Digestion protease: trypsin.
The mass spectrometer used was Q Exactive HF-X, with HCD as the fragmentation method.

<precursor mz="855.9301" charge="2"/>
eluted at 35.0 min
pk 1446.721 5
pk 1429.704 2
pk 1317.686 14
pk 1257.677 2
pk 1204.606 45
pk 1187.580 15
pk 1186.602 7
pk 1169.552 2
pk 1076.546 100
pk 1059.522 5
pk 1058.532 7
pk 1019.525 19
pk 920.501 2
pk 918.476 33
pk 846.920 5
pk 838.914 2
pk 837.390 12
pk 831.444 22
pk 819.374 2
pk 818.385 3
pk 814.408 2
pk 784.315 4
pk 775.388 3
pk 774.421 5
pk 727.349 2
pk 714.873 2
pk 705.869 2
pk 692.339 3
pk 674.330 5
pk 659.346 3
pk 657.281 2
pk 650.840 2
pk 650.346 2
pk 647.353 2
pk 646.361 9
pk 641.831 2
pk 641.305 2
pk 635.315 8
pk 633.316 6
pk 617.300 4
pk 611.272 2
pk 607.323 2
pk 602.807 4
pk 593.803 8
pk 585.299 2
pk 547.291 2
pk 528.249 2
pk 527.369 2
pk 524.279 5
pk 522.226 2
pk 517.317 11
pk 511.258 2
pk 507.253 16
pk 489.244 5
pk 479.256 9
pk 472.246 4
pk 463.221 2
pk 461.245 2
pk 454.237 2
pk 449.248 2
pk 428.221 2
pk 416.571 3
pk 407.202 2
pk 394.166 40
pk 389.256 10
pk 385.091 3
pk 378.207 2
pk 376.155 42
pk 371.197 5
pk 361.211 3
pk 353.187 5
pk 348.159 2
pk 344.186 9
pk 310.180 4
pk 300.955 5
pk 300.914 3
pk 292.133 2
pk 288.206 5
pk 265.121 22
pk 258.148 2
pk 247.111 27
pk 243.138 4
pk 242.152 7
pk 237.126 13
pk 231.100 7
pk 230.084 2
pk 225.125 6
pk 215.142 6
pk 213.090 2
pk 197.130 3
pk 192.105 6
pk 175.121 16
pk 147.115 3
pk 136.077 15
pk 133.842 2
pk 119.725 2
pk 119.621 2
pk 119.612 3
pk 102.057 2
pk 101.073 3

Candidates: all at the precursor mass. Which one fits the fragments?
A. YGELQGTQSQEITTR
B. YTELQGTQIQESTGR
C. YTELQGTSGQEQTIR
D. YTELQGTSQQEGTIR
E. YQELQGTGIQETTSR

YTELQGTSGQEQTIR, choice C.

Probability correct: 0.99
Fragment annotation: {"immonium Q": 101.073, "immonium E": 102.057, "immonium Y": 136.077, "y1": 175.121, "internal TI-H2O": 197.130, "internal TE-H2O": 213.090, "internal TI": 215.142, "internal EL-H2O": 225.125, "internal TE": 231.100, "a2": 237.126, "internal LQ": 242.152, "internal EL": 243.138, "b2-H2O": 247.111, "b2": 265.121, "y2": 288.206, "internal TEL": 344.186, "internal ELQ-H2O": 353.187, "internal ELQ": 371.197, "b3-H2O": 376.155, "y3": 389.256, "b3": 394.166, "internal ELQG": 428.221, "internal TELQ": 472.246, "a4": 479.256, "b4-H2O": 489.244, "b4": 507.253, "y4": 517.317, "y11-H2O 2+": 593.803, "y11 2+": 602.807, "b5-H2O": 617.300, "b5": 635.315, "y5": 646.361, "y12-H2O 2+": 650.346, "y12-NH3 2+": 650.840, "y12 2+": 659.346, "b6-H2O": 674.330, "b6": 692.339, "y13-H2O 2+": 714.873, "y6": 774.421, "y7-NH3": 814.408, "y7": 831.444, "parent-H2O 2+": 846.920, "y8": 918.476, "y9": 1019.525, "y10-H2O": 1058.532, "y10-NH3": 1059.522, "y10": 1076.546, "y11-H2O": 1186.602, "y11-NH3": 1187.580, "y11": 1204.606, "y12": 1317.686, "y13-NH3": 1429.704}